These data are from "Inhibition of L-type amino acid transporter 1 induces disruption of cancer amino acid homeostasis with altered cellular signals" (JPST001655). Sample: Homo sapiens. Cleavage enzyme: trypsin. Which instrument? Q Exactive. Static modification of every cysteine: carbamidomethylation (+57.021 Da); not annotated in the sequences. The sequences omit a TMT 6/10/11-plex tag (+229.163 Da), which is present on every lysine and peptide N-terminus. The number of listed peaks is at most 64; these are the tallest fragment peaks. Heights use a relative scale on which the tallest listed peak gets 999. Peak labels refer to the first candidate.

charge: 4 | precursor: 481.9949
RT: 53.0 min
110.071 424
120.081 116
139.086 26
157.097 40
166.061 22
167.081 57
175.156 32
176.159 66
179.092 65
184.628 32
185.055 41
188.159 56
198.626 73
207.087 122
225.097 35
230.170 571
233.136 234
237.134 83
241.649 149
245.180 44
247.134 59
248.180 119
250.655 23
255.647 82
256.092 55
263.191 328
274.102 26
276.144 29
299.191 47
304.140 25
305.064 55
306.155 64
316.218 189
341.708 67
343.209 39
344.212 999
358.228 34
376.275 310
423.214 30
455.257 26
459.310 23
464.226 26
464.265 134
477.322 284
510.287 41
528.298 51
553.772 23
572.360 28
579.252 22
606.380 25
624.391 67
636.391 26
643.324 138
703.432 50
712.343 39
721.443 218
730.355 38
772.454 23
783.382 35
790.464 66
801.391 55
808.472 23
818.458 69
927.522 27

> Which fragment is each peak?
- 110.071: immonium H
- 120.081: immonium F
- 230.170: cleaved tag
- 237.134: internal VH
- 256.092: internal DSA-H2O
- 274.102: internal DSA
- 305.064: internal HS(+79.97)
- 316.218: a1
- 344.212: b1
- 376.275: y1
- 459.310: y2-H2O
- 464.265: y6-H3PO4(2+)
- 477.322: y2
- 510.287: b3-H2O
- 528.298: b3
- 553.772: b9-H3PO4(2+)
- 606.380: y3-H2O
- 624.391: y3
- 643.324: b4
- 703.432: y4-H2O
- 712.343: b5-H2O
- 721.443: y4
- 730.355: b5
- 783.382: b6-H2O
- 790.464: y5-H3PO4
- 801.391: b6
- 927.522: y6-H3PO4

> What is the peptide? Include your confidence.
- NPSDSAVHS(+79.97)PFTK - very strong, 99%

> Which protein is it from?
Ubiquitin-associated protein 2-like (UBAP2L, Q14157), residues 408 to 420.